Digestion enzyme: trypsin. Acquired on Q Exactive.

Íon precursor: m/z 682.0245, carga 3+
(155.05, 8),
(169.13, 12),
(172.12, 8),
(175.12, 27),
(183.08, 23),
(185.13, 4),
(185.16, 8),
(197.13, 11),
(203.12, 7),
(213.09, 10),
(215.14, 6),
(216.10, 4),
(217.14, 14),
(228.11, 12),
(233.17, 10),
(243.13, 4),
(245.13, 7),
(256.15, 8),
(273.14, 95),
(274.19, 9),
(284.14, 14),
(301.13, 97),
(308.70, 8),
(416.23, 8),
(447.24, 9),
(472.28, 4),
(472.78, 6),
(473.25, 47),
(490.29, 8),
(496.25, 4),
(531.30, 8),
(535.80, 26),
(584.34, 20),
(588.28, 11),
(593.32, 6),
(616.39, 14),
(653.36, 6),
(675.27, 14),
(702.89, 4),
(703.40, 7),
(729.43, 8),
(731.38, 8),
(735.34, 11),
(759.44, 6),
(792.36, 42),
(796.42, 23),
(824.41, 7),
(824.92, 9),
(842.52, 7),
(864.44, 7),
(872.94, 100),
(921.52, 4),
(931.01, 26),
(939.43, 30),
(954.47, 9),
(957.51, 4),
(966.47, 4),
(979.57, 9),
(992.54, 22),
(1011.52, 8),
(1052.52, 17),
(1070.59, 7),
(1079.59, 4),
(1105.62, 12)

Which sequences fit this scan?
{"KTASPVPDPVLFGFDGPSGR": 0.99}

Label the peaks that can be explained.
{"y5": 473.25, "y8": 792.36, "y9": 939.43, "y1": 175.12, "b8": 796.42, "b10": 992.54, "b6": 584.34, "y10": 1052.52, "b11": 1105.62, "y6": 588.28, "y7": 735.34, "b9^2+": 447.24, "y4": 416.23}

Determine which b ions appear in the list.
b6, b8, b9, b10 and b11.